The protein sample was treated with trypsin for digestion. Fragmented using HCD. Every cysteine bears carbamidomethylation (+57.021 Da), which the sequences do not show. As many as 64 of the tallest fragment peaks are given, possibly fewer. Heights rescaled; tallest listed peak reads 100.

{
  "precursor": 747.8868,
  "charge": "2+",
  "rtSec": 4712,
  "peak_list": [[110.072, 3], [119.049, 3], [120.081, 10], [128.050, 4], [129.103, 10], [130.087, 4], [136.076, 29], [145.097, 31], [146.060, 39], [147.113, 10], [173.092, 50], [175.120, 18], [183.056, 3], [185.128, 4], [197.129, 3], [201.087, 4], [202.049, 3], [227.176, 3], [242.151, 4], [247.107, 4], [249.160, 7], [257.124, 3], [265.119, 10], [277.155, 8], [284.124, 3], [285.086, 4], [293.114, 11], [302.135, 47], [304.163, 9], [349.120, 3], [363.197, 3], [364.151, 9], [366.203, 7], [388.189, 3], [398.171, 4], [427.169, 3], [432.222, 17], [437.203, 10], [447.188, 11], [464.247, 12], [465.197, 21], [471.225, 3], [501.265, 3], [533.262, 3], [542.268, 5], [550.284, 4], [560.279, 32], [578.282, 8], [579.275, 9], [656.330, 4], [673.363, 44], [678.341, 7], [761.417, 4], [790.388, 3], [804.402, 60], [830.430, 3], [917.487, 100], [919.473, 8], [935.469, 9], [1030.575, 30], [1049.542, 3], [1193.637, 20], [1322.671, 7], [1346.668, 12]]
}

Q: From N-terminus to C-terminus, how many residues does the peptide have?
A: The peptide is 12 residues long.

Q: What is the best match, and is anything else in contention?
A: TAEYILMLQQER
ID confidence: 99%

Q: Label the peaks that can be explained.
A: 136.076 imm. Y, 145.097 a2, 173.092 b2, 175.120 y1, 201.087 int. AE, 227.176 int. IL, 242.151 int. LQ, 249.160 int. YI-CO, 257.124 int. QQ, 265.119 int. EY-CO, 277.155 int. YI, 284.124 b3-H2O, 293.114 int. EY, 302.135 b3, 304.163 y2, 364.151 int. AEY, 432.222 y3, 437.203 a4, 447.188 b4-H2O, 465.197 b4, 542.268 y4-H2O, 550.284 a5, 560.279 y4, 578.282 b5, 656.330 y5-NH3, 673.363 y5, 804.402 y6, 917.487 y7, 1030.575 y8, 1193.637 y9, 1322.671 y10

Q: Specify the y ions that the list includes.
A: y1, y2, y3, y4, y5, y6, y7, y8, y9 and y10.